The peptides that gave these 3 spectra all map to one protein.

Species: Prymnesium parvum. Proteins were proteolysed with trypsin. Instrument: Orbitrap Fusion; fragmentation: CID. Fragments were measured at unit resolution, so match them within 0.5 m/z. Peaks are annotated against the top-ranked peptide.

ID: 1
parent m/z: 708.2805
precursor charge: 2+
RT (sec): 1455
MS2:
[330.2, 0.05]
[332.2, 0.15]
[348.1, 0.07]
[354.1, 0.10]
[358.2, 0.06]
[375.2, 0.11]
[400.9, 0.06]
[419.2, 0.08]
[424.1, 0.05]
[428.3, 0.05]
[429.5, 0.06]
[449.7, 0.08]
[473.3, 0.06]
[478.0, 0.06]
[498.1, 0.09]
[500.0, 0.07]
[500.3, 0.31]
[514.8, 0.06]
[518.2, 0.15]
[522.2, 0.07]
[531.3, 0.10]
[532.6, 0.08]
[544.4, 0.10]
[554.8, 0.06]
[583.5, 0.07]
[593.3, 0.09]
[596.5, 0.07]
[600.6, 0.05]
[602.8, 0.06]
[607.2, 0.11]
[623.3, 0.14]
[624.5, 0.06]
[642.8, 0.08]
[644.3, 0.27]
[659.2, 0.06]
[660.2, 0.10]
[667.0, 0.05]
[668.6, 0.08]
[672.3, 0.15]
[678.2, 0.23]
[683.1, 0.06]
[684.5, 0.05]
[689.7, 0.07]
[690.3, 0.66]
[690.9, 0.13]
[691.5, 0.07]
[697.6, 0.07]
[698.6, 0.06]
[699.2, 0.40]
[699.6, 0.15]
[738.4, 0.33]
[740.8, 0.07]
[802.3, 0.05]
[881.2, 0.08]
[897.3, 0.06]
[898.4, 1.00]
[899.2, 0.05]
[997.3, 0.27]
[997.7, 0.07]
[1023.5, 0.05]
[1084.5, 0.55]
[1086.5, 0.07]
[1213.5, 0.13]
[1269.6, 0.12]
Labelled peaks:
- y3 +NNK, 375.2
- y4 +M(ox), 522.2
- y5 +T, 623.3
- y6 +D, 738.4
- y7 +C(cam), 898.4
- y7^2, 449.7
- y8 +V, 997.3
- y9 +S, 1084.5
- y10 +E, 1213.5
- y10^2, 607.2
- b3 +AME, 332.2
- b4 +S, 419.2
- b5 +V, 518.2
- b6 +C(cam), 678.2
- b11, 1269.6
- y3-NH3, 358.2
- b5-H2O, 500.3
- b6-H2O, 660.2
- b9-H2O, 1023.5
- prec-H2O^2, 699.2
- y5 13C, 624.5
Possible sequences:
1. AMESVC(cam)DTM(ox)NNK (prob. 0.99)

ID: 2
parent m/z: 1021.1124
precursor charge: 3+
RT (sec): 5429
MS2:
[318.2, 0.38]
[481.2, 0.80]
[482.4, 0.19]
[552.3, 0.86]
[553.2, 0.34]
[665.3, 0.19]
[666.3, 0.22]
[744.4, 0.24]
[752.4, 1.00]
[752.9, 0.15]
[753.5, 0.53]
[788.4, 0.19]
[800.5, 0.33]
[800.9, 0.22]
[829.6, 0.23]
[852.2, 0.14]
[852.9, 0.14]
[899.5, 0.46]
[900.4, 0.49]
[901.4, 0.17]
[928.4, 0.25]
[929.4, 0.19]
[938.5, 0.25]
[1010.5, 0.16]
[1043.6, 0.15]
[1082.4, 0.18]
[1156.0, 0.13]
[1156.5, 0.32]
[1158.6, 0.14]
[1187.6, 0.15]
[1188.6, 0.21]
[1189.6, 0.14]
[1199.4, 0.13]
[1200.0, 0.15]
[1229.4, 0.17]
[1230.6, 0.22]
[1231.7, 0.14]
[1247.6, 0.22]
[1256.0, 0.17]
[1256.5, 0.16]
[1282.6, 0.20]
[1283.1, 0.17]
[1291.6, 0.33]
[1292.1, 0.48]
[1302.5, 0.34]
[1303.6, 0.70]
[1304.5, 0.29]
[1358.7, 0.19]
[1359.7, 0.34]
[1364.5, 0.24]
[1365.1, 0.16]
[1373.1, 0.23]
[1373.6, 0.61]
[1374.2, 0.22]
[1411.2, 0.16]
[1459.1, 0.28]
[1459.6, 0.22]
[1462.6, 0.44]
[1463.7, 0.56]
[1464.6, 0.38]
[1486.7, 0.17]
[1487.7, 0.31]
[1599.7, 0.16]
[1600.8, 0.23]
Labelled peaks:
- y3 +GNK, 318.2
- y4 +Y, 481.2
- y5 +A, 552.3
- y6 +L, 665.3
- y7 +S, 752.4
- y8 +F, 899.5
- y10 +C(cam)Q, 1187.6
- y11 +D, 1302.5
- y12 +C(cam), 1462.6
- y13^2 +L, 788.4
- y14^2 +Q, 852.2
- b8, 928.4
- b9 +D, 1043.6
- b10 +D, 1158.6
- b11 +A, 1229.4
- b12 +E, 1358.7
- b13 +Q, 1486.7
- b14 +L, 1599.7
- b14^2, 800.5
- b18^2, 1082.4
- b19^2 +F, 1156.0
- b20^2 +S, 1199.4
- b22^2 +LA, 1291.6
- a8, 900.4
- y4 13C, 482.4
- y5 13C, 553.2
- b8 13C, 929.4
Possible sequences:
1. IEEAKEEVDDAEQLC(cam)DC(cam)QFSLAYGNK (prob. 0.99)

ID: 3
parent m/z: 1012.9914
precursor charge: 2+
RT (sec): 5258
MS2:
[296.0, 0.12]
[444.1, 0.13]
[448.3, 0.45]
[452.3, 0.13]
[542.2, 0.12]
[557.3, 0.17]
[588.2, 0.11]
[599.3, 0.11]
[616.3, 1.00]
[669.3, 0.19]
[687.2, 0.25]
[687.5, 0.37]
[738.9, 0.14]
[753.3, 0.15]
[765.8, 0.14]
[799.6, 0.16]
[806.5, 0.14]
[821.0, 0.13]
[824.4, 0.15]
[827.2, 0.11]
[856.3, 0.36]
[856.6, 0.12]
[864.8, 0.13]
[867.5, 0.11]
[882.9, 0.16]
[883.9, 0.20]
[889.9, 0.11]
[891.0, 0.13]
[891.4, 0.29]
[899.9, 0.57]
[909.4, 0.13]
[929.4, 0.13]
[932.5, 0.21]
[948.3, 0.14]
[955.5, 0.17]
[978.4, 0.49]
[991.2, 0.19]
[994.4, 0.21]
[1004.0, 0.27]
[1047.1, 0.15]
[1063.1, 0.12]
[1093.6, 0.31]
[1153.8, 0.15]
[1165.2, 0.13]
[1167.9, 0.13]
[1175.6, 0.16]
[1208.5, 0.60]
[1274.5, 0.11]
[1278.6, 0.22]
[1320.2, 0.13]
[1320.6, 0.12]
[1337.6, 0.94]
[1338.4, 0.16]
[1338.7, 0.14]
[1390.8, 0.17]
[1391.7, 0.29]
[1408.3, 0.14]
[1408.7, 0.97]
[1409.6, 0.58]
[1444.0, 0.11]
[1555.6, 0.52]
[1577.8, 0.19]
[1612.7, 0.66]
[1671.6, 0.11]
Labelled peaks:
- y4, 448.3
- y6 +PA, 616.3
- y7 +A, 687.5
- y9 +GM(ox), 891.4
- y10 +S, 978.4
- y11 +D, 1093.6
- y12 +D, 1208.5
- y13 +E, 1337.6
- y14 +A, 1408.7
- y15 +F, 1555.6
- y16 +G, 1612.7
- y17^2 +V, 856.3
- y18^2 +S, 899.9
- b9, 932.5
- b16, 1577.8
- b3-H2O, 296.0
- b5-H2O, 452.3
- b8-H2O, 799.6
- b6-H2O or y6-NH3, 599.3
- y13^2 or y7-H2O, 669.3
- b13-H2O or y13-NH3, 1320.6
- b14-H2O or y14-NH3, 1391.7
- prec-H2O^2, 1004.0
Possible sequences:
1. LLSVGFAEDDSGM(ox)APASLTK (prob. 0.99)

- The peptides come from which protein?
  ABC transporter domain-containing protein (AB1Y20_005877, A0AB34J0P1).

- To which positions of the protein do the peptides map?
  AMESVCDTMNNK (186-197), IEEAKEEVDDAEQLCDCQFSLAYGNK (398-423), LLSVGFAEDDSGMAPASLTK (512-531).

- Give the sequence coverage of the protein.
  58 of 1047 residues, which is 6%.